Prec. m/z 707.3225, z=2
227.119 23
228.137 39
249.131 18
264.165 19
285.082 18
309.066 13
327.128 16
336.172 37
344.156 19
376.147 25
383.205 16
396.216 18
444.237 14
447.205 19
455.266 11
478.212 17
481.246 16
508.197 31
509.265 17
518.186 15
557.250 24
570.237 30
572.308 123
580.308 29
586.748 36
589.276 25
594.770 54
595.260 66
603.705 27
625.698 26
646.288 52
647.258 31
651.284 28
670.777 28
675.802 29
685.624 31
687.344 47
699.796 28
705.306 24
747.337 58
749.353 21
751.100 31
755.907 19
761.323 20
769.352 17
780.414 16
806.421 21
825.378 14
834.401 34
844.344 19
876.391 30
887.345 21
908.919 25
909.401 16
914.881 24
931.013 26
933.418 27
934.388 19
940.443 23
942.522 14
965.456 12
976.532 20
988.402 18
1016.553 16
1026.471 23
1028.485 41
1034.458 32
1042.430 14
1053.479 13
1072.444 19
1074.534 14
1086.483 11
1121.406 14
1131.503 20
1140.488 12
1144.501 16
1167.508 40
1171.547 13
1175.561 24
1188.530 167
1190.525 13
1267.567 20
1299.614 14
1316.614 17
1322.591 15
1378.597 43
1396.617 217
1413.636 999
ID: PQGPTGETGPMGER (firm, 99%)
Modifications: none
Elemental formula: C57H92N18O22S
Precursor mass error: -3.5 ppm
Explained intensity: 45%
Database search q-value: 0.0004
From protein: Collagen alpha-1(V) chain (Col5a1, O88207)
Protein positions: 1001-1014
Neutral mass: 1412.630 Da
Specificity: one end was not made by the enzyme
Order taken from the database: P10-M11, G12-R14
Peak annotations: 1413.636 -> prec, 1188.530 -> y12, 747.337 -> y7, 594.770 -> y12^2, 646.288 -> y6, 1034.458 -> y10, 876.391 -> y8, 933.418 -> y9, 589.276 -> y5, 557.250 -> y11-H2O^2, 1131.503 -> y11, 344.156 -> y3-NH3, 1316.614 -> y13, 481.246 -> b5, 825.378 -> b9, 1053.479 -> b11

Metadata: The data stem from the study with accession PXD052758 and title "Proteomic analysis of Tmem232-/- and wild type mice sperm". The biological material was derived from Mus musculus. Sample conditions: material: sperm from caudal epididymis; time: 8 weeks old; multiplexed genotypes: Tmem232 knockout and wild type. Protease: trypsin. Mass spectrometer used: timsTOF Pro. Fragments with a clear isotope pattern were recalculated as singly charged ions.